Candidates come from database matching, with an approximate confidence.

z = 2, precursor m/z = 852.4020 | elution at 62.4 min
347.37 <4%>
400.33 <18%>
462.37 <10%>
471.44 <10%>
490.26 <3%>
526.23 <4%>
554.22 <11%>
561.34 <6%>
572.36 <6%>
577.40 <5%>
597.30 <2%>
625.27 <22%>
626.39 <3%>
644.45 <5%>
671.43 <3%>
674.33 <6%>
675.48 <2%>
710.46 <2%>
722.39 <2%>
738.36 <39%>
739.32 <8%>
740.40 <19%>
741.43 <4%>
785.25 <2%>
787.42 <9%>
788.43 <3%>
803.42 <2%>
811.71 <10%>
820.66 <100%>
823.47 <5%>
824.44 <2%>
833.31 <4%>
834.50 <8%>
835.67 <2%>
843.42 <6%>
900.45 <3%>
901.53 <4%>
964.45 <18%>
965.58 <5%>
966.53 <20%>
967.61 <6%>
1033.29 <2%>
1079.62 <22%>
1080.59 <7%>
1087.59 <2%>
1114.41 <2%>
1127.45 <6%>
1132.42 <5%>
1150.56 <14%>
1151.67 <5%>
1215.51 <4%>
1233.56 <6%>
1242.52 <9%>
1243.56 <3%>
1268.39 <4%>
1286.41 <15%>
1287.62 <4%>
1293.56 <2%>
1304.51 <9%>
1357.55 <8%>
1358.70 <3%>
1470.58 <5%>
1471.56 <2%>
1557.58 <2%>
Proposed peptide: EAWETWTEVTAPQR
Assignment confidence: 99%
Mods: none; Formula: C76H110N20O25; Protein match: aldehyde dehydrogenase (NAD(+)) (CGI_10015523, K1RNB6); Organism: Magallana gigas; Measured neutral mass: 1702.789 Da
Peak identities:
400.33 → y3
1286.41 → b11-H2O
554.22 → y5-H2O
471.44 → y4
1304.51 → b11
1233.56 → b10
572.36 → y5
843.42 → precursor-H2O++
1132.42 → b9
1215.51 → b10-H2O
901.53 → y8
671.43 → y6
1114.41 → b9-H2O
1087.59 → y9
803.42 → b6

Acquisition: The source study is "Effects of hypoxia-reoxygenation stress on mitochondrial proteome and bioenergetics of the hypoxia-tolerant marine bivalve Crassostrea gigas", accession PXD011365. The material is from Magallana gigas. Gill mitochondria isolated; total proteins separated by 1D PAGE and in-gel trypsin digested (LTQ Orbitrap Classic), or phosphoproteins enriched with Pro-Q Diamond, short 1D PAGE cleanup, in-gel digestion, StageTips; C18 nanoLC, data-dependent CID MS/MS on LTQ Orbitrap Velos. The sample: material: gill mitochondria. The protease here was trypsin. Peptide fragmentation: CID. Fragment masses are of low resolution, good to about 0.5 m/z.